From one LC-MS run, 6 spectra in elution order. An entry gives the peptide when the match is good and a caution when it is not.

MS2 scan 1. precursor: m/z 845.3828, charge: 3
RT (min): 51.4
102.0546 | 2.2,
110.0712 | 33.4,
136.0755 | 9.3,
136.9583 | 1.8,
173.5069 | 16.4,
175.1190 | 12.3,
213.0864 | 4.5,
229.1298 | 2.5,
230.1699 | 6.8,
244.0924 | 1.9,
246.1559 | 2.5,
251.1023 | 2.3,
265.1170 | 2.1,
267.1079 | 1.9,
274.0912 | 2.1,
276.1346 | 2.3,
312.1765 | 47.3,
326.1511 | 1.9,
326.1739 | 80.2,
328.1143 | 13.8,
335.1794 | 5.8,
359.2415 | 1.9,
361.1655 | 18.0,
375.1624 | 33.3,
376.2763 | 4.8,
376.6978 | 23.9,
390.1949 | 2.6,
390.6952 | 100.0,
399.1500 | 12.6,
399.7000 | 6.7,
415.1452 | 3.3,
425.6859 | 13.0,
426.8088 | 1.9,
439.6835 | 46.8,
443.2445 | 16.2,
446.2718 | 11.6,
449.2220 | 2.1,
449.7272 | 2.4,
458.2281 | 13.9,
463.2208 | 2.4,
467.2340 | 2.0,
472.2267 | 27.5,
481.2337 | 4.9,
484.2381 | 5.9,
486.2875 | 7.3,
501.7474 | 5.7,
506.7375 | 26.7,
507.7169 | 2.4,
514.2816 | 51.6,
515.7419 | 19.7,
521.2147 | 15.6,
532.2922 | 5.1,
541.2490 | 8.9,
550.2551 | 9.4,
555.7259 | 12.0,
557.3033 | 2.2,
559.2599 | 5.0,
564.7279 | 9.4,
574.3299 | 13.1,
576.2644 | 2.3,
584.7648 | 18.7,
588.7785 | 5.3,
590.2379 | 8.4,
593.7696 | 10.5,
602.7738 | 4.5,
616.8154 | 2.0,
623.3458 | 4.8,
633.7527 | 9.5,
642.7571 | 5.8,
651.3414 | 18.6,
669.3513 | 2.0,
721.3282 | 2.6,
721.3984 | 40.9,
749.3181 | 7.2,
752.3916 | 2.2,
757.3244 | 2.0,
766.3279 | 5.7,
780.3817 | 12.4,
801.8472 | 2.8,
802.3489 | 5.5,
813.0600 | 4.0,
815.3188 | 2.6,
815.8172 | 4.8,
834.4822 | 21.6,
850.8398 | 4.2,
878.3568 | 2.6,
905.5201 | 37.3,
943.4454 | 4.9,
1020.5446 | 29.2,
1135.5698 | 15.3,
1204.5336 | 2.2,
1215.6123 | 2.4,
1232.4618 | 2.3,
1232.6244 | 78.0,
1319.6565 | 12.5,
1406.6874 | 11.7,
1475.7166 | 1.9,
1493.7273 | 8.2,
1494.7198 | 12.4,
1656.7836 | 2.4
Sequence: (tmt)-S(ph)GSAHEYSSSPDDAIFQSLAR (75%); alternatively (tmt)-SGS(ph)AHEYSSSPDDAIFQSLAR (25%)
Protein: Carboxypeptidase E (CPE, P16870)
Species: Homo sapiens
Explained peaks, assuming the first: 175.1190 y1 | 246.1559 y2 | 359.2415 y3 | 446.2718 y4 | 574.3299 y5 | 721.3984 y6 | 834.4822 y7 | 905.5201 y8 | 1020.5446 y9 | 1135.5698 y10 | 1232.6244 y11 | 616.8154 y11^2 | 1319.6565 y12 | 1406.6874 y13 | 1493.7273 y14 | 1656.7836 y15 | 749.3181 b5 | 375.1624 b5^2 | 878.3568 b6 | 439.6835 b6^2 | 521.2147 b7^2 | 564.7279 b8^2 | 815.3188 b13^2 | 850.8398 b14^2 | 229.1298 y2-NH3 | 557.3033 y5-NH3 | 1475.7166 y14-H2O | 443.2445 b3-H3PO4 | 514.2816 b4-H3PO4 | 651.3414 b5-H3PO4 | 326.1739 b5-H3PO4^2 | 780.3817 b6-H3PO4 | 390.6952 b6-H3PO4^2 | 943.4454 b7-H3PO4 | 472.2267 b7-H3PO4^2 | 515.7419 b8-H3PO4^2 | 555.7259 b8-H2O^2 | 559.2599 b9-H3PO4^2 | 1204.5336 b10-H3PO4 | 602.7738 b10-H3PO4^2 | 642.7571 b10-H2O^2 | 766.3279 b13-H3PO4^2 | 801.8472 b14-H3PO4^2 | 213.0864 int PD | 251.1023 int YS | 267.1079 int HE | 276.1346 int FQ | 328.1143 int PDD | 399.1500 int PDDA | 415.1452 int SPDD | 102.0546 imm(E) | 110.0712 imm(H) | 136.0755 imm(Y) | 230.1699 cleaved tag | 815.8172 b13^2 iso1 | 1494.7198 y14 iso1

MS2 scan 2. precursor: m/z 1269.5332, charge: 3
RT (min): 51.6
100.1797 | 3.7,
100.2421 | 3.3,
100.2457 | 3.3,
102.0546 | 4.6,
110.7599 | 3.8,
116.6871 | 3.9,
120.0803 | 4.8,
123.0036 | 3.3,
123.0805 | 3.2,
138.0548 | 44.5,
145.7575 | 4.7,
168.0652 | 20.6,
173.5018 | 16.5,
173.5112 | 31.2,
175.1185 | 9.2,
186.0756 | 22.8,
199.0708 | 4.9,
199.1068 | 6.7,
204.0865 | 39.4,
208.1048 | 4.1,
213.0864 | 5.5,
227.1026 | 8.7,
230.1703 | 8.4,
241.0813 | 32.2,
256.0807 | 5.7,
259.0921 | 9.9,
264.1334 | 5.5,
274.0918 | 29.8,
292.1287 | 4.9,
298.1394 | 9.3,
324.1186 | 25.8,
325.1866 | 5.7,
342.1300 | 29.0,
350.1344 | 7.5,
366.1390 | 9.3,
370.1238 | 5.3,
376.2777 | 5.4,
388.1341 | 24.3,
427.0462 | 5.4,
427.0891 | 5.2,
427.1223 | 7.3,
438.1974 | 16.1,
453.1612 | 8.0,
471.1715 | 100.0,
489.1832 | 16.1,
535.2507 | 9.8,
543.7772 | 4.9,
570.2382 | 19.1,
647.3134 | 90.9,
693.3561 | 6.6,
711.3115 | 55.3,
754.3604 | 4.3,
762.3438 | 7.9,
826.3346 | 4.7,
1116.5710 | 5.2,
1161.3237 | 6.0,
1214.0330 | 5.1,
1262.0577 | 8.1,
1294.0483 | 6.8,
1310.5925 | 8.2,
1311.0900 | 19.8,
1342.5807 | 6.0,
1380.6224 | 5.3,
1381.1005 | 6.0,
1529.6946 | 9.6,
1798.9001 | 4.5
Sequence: (ac)-SEETVPEAAS(ph)PPPPQGQPYFDRFSEDDPEYM(ox)R (90%)
Modifications: acetylation on the N-terminus, phosphorylation on S10 and oxidation on M31
Formula: C163H233N40O62PS
Share of listed intensity explained: 54%
Protein: Beta-adducin (ADD2, P35612)
Species: Homo sapiens
Explained peaks: 175.1185 y1 | 711.3115 y5 | 826.3346 y6 | 1294.0483 y21^2 | 1342.5807 y22^2 | 259.0921 b2 | 388.1341 b3 | 489.1832 b4 | 647.3134 y5-CH4SO | 762.3438 y6-CH4SO | 1262.0577 y21-CH4SO^2 | 1310.5925 y22-CH4SO^2 | 241.0813 b2-H2O | 370.1238 b3-H2O | 471.1715 b4-H2O | 570.2382 b5-H2O | 102.0546 a1 | 298.1394 int PEA | 324.1186 int DPE-H2O | 342.1300 int DPE | 120.0803 imm(F) | 1311.0900 y22-CH4SO^2 iso1

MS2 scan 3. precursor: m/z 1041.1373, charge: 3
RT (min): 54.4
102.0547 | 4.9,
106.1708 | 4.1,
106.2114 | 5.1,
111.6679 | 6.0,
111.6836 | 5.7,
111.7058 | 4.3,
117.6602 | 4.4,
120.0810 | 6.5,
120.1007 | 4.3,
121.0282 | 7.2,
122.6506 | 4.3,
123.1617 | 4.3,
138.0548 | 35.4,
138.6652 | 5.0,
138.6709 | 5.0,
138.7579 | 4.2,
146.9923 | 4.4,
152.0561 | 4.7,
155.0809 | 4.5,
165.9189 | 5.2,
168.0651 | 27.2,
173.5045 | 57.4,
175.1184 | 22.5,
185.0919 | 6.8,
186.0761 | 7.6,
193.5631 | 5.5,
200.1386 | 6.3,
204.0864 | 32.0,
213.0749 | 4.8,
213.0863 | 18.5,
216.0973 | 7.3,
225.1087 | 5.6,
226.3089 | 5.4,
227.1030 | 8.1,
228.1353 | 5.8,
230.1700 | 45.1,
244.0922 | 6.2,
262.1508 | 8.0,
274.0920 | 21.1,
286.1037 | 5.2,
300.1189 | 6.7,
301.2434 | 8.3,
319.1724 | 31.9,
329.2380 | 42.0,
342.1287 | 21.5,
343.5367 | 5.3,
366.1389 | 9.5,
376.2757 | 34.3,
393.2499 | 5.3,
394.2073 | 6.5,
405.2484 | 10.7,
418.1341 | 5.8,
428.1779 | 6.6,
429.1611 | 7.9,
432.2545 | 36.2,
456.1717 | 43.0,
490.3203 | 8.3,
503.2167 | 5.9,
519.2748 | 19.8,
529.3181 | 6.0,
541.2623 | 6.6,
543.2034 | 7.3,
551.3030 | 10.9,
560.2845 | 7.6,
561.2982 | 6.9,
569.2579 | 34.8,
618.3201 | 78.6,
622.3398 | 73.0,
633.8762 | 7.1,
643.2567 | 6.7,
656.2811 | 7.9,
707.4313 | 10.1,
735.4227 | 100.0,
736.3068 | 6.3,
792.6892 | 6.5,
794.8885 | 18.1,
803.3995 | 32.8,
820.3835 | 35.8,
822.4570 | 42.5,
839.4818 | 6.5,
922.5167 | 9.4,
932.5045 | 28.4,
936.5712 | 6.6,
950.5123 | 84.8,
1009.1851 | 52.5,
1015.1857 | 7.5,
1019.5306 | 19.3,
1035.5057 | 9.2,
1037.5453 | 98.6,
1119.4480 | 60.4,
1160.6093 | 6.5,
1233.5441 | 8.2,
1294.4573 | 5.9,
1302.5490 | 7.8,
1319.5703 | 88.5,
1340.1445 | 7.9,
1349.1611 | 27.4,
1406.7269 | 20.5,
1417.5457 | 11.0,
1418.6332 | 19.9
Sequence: (tmt)-GYTALSQSPDENLVSLDS(ph)DSDGELGSR (95%)
Modifications: a TMT 6/10/11-plex tag on the N-terminus and phosphorylation on S18
Formula: C123[13C]4H203N33[15N]O55P
Share of listed intensity explained: 60%
Protein: Protein FAM219B (FAM219B, Q5XKK7)
Species: Homo sapiens
Explained peaks: 175.1184 y1 | 262.1508 y2 | 319.1724 y3 | 432.2545 y4 | 561.2982 y5 | 618.3201 y6 | 820.3835 y8 | 1417.5457 y13 | 551.3030 b3 | 622.3398 b4 | 735.4227 b5 | 822.4570 b6 | 950.5123 b7 | 1037.5453 b8 | 1119.4480 y11-H3PO4 | 1319.5703 y13-H3PO4 | 1418.6332 y14-H3PO4 | 932.5045 b7-H2O | 1019.5306 b8-H2O | 707.4313 a5 | 922.5167 a7 | 185.0919 int SP | 200.1386 int NL-CO | 213.0863 int PD | 216.0973 int SQ | 228.1353 int NL | 244.0922 int EN | 300.1189 int SPD | 342.1287 int PDE | 428.1779 int QSPD | 429.1611 int SPDE | 456.1717 int PDEN | 569.2579 int PDENL | 102.0547 imm(E) | 230.1700 cleaved tag

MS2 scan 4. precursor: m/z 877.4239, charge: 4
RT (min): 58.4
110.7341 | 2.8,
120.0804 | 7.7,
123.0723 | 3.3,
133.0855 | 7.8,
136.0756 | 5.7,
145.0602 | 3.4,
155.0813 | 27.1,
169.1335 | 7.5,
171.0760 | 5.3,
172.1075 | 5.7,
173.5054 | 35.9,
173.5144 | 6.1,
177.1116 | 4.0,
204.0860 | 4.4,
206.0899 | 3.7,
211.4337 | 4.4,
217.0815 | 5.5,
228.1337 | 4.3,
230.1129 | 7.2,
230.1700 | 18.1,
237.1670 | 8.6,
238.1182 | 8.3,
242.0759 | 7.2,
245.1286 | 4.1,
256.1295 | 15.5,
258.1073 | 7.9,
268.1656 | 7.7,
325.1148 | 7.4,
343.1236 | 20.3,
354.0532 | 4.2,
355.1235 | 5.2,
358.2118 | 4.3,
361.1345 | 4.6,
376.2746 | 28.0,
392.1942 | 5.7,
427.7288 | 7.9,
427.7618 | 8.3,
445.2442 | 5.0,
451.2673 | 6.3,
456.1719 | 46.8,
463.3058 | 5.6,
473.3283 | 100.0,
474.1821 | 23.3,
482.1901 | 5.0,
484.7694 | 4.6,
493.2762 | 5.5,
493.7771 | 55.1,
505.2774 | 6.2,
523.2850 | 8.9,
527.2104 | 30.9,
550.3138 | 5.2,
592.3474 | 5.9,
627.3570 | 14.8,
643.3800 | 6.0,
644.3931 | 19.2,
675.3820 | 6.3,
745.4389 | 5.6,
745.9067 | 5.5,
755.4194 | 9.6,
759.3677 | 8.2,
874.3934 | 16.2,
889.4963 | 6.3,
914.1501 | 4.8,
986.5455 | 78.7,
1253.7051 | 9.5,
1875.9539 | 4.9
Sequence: (ac)-AGSDTAPFLSQADDPDDGPVPGTPGLPGSTGNPK(tmt) (90%)
Modifications: acetylation on the N-terminus and a TMT 6/10/11-plex tag on K34
Formula: C148[13C]4H233N38[15N]O56
Share of listed intensity explained: 71%
Protein: Protein spinster homolog 1 (SPNS1, Q9H2V7)
Species: Homo sapiens
Explained peaks: 376.2746 y1 | 473.3283 y2 | 237.1670 y2^2 | 644.3931 y4 | 745.4389 y5 | 889.4963 y7 | 445.2442 y7^2 | 986.5455 y8 | 493.7771 y8^2 | 550.3138 y9^2 | 1253.7051 y11 | 627.3570 y11^2 | 171.0760 b2 | 258.1073 b3 | 474.1821 b5 | 484.7694 y8-H2O^2 | 745.9067 y14-H2O^2 | 355.1235 b4-H2O | 456.1719 b5-H2O | 527.2104 b6-H2O | 230.1129 a3 | 145.0602 int GS | 155.0813 int GP | 217.0815 int DT | 238.1182 int PGT-H2O | 245.1286 int PF | 256.1295 int PGT | 268.1656 int PGL | 358.2118 int PFL | 361.1345 int GSDT | 482.1901 int PDDGP | 523.2850 int PGTPGL | 120.0804 imm(F) | 230.1700 cleaved tag

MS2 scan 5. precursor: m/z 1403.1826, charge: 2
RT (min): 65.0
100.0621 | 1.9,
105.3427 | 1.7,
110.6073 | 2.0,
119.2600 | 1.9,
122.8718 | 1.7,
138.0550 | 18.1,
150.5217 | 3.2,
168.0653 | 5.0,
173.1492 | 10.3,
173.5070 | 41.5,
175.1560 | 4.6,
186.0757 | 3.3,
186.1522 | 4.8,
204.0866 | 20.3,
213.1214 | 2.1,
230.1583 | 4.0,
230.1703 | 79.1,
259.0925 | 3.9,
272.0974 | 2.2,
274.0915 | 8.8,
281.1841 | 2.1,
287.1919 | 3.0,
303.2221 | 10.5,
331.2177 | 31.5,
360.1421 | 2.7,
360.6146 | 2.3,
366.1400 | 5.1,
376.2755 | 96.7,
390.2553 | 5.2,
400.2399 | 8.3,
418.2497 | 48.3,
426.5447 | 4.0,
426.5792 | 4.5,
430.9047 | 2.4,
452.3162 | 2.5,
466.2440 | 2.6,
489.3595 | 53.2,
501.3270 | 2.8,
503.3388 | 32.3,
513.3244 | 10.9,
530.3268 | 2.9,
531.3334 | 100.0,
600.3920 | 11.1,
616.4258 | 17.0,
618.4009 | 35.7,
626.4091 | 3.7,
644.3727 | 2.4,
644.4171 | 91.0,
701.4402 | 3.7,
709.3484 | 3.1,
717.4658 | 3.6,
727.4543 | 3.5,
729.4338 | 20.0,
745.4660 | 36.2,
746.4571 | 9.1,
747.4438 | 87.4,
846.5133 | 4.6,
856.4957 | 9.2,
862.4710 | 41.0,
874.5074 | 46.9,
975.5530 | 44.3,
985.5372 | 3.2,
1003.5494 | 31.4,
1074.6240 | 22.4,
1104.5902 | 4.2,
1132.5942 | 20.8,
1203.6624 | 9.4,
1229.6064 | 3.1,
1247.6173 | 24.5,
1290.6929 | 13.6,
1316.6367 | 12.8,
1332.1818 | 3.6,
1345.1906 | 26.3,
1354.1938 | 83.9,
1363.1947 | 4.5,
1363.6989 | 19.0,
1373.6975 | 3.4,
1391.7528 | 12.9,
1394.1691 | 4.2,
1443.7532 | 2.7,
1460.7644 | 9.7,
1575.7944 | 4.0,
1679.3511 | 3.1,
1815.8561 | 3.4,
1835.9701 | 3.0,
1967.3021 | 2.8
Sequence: (tmt)-TSLITEEEDS(ph)TSEVLDEELK(tmt) (98%)
Modifications: a TMT 6/10/11-plex tag on the N-terminus, phosphorylation on S10 and a TMT 6/10/11-plex tag on K20
Formula: C110[13C]8H196N23[15N]2O50P
Share of listed intensity explained: 82%
Protein: Soluble lamin-associated protein of 75 kDa (FAM169A, Q9Y6X4)
Species: Homo sapiens
Explained peaks: 376.2755 y1 | 489.3595 y2 | 618.4009 y3 | 747.4438 y4 | 862.4710 y5 | 975.5530 y6 | 1074.6240 y7 | 1203.6624 y8 | 1290.6929 y9 | 1391.7528 y10 | 331.2177 b1 | 418.2497 b2 | 531.3334 b3 | 644.4171 b4 | 745.4660 b5 | 874.5074 b6 | 1003.5494 b7 | 1132.5942 b8 | 1247.6173 b9 | 600.3920 y3-H2O | 729.4338 y4-H2O | 1460.7644 y11-H3PO4 | 1575.7944 y12-H3PO4 | 400.2399 b2-H2O | 513.3244 b3-H2O | 626.4091 b4-H2O | 727.4543 b5-H2O | 856.4957 b6-H2O | 985.5372 b7-H2O | 1229.6064 b9-H2O | 1316.6367 b10-H3PO4 | 303.2221 a1 | 390.2553 a2 | 503.3388 a3 | 616.4258 a4 | 717.4658 a5 | 846.5133 a6 | 1104.5902 a8 | 1354.1938 p-H3PO4^2 | 1394.1691 p-H2O^2 | 259.0925 int EE | 360.1421 int TEE | 230.1703 cleaved tag

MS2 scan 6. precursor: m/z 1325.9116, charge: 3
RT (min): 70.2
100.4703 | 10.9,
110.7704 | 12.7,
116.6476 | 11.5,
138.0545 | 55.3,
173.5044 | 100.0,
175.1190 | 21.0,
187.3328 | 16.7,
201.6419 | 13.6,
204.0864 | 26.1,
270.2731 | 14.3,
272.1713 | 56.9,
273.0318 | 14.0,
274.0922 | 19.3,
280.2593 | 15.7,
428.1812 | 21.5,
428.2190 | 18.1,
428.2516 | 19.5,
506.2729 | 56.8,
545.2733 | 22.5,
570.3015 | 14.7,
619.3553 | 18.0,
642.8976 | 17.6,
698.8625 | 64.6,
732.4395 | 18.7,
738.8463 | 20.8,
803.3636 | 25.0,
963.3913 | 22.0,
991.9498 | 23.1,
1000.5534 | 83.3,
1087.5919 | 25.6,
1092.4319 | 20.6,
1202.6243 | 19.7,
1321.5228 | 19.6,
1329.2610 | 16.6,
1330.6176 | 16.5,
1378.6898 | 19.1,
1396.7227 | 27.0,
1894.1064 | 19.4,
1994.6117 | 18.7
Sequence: (tmt)-AEDEEC(cam)ENDGVGGNLLC(cam)SYGT(ph)PPDSPGNLLSFPR (55%); alternatively (tmt)-AEDEEC(cam)ENDGVGGNLLC(cam)S(ph)YGTPPDSPGNLLSFPR (30%)
Protein: Phosphatidylinositol 5-phosphate 4-kinase type-2 beta (PIP4K2B, P78356)
Species: Homo sapiens
Explained peaks, assuming the first: 175.1190 y1 | 272.1713 y2 | 506.2729 y4 | 619.3553 y5 | 732.4395 y6 | 1000.5534 y9 | 1087.5919 y10 | 1202.6243 y11 | 1396.7227 y13 | 698.8625 y13^2 | 545.2733 b3 | 803.3636 b5 | 963.3913 b6 | 1092.4319 b7 | 428.2516 int NLLS

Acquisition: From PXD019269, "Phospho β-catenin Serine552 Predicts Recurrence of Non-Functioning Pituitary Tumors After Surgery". The sample was prepared from Homo sapiens. Recorded for this sample: material: pituitary tumour tissue; clinical group: non-functioning pituitary tumour; extract: TiO2 phosphopeptide enrichment; tmt channels: non-invasive/non-recurrent (126), invasive (127, 129), recurrent (130); fraction: bRPLC fraction 8. Proteolysis was carried out with trypsin. MS2 spectra: HCD, acquired on LTQ Orbitrap.